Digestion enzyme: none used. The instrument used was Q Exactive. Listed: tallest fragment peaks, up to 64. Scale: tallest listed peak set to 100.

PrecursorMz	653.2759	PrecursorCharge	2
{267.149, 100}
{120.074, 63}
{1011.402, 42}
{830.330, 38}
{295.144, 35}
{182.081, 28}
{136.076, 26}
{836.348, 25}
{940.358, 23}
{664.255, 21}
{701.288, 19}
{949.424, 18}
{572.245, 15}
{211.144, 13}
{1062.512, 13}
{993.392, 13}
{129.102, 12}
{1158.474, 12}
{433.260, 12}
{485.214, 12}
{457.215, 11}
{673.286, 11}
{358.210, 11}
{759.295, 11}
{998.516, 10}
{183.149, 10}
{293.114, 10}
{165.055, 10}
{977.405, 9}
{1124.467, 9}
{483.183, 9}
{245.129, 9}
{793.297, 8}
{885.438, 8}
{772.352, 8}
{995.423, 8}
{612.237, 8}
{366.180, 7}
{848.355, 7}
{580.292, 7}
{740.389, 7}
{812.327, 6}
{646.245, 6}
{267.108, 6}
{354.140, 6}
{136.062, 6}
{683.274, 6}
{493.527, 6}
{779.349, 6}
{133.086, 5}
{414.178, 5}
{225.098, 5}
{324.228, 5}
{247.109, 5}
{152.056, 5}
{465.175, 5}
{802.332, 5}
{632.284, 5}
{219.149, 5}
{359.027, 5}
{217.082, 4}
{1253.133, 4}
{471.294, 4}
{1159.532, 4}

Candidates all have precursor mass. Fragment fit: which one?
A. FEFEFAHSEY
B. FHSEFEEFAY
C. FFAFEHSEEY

Result: C, FFAFEHSEEY. The matched b and y ions number 4 for A, 3 for B and 11 for C.

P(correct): 0.99
Fragment annotation: 136.08 [imm Y] | 182.08 [y1] | 217.08 [int SE] | 225.10 [int HS] | 267.11 [int EH] | 267.15 [a2] | 293.11 [y2-H2O] | 295.14 [b2] | 354.14 [int EHS] | 366.18 [b3] | 414.18 [int FEH] | 483.18 [int EHSE] | 485.21 [int AFEH] | 646.25 [y5-H2O] | 664.26 [y5] | 779.35 [b6] | 793.30 [y6] | 940.36 [y7] | 977.41 [b8-H2O] | 993.39 [y8-H2O] | 995.42 [b8] | 1011.40 [y8] | 1124.47 [b9] | 1158.47 [y9]
Further peaks fit a co-eluting peptide: FPLIYSEM[Oxidation]KY, 2+, precursor 653.83. Ions: 245.13 [b2] | 358.21 [b3] | 471.29 [b4] | 673.29 [y5] | 836.35 [y6] | 949.42 [y7] | 1062.51 [y8]